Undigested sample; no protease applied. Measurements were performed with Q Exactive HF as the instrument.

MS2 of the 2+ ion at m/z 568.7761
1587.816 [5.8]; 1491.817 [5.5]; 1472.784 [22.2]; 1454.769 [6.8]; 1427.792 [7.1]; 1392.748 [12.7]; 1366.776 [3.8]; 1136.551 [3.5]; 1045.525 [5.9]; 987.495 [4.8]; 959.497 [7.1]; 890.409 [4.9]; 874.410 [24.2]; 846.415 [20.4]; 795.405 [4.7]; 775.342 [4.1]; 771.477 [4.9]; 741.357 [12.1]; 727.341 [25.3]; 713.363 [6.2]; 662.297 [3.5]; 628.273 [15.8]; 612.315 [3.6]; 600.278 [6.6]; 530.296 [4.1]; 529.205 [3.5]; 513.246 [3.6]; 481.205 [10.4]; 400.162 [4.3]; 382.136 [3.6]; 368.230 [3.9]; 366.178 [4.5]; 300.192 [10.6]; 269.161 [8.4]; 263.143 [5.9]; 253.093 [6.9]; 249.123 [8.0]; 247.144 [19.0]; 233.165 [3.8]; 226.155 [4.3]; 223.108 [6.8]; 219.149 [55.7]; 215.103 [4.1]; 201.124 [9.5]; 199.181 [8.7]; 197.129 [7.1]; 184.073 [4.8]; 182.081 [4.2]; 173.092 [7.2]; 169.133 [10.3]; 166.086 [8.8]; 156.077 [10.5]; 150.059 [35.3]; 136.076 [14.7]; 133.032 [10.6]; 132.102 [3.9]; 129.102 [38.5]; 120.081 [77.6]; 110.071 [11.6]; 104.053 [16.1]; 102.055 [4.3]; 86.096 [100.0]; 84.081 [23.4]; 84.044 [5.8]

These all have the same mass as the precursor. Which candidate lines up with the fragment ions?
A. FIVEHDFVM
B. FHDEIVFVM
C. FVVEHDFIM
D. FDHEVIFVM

C, that is, FVVEHDFIM.

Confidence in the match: very high, 99%
Fragment matches:
84.044 imm. E-H2O
86.096 imm. L/I
102.055 imm. E
104.053 imm. M
110.071 imm. H
120.081 imm. F
150.059 y1
219.149 a2
247.144 b2
253.093 HD internal
263.143 y2
366.178 VEH internal
382.136 EHD internal
400.162 HDF internal
481.205 VEHD internal
513.246 HDFI internal
529.205 EHDF internal
612.315 b5
662.297 y5
727.341 b6
846.415 a7
874.410 b7
890.409 y7
959.497 a8
987.495 b8
1136.551 p